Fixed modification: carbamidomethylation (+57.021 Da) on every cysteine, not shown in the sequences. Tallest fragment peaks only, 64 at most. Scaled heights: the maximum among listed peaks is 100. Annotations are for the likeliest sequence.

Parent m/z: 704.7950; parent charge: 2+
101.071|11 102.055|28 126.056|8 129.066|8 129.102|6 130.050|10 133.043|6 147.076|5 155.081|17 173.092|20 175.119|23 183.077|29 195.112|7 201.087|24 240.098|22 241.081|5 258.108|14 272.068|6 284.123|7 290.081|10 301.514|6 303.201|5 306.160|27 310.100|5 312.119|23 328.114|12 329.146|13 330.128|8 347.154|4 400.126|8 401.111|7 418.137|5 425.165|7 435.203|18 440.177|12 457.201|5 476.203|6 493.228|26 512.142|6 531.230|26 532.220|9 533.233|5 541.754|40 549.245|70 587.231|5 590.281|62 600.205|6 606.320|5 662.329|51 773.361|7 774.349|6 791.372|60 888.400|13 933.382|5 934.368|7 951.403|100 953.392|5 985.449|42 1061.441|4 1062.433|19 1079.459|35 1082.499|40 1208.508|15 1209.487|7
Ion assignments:
175.12 → y1 +R
306.16 → y2 +M
435.20 → y3 +E
549.25 → y4 +N
662.33 → y5 +I
791.37 → y6 +E
951.40 → y7 +C
476.20 → y7++
1079.46 → y8 +Q
1208.51 → y9 +E
201.09 → b2 +EA
330.13 → b3 +E
531.23 → y4-H2O
532.22 → y4-NH3
773.36 → y6-H2O
774.35 → y6-NH3
934.37 → y7-NH3
1062.43 → y8-NH3
183.08 → b2-H2O
312.12 → b3-H2O
440.18 → b4-H2O
600.21 → b5-H2O
102.06 → a1
173.09 → a2
240.10 → int(EQ-H2O)
258.11 → int(EQ)
272.07 → int(CE-H2O)
290.08 → int(CE)
329.15 → int(AEQ)
400.13 → int(EQC-H2O)
418.14 → int(EQC)
101.07 → immonium Q
133.04 → immonium C(cam)
Best candidate: EAEQCEINEMR [0.99]
Mods: only the fixed ones; Precursor mass error: -0.3 ppm; Matched intensity: 65%; From protein: Non-SMC condensin I complex subunit G (NCAPG, A0A1D5PE93); Residues: 540-550; Species: Gallus gallus; Observed mass: 1407.575 Da

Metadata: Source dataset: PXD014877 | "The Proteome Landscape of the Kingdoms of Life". Recorded for this sample: organism: Gallus gallus; fraction: high-pH fraction 7. Digestion protease: trypsin. Mass spectrometer: Q Exactive. Fragmentation method: HCD.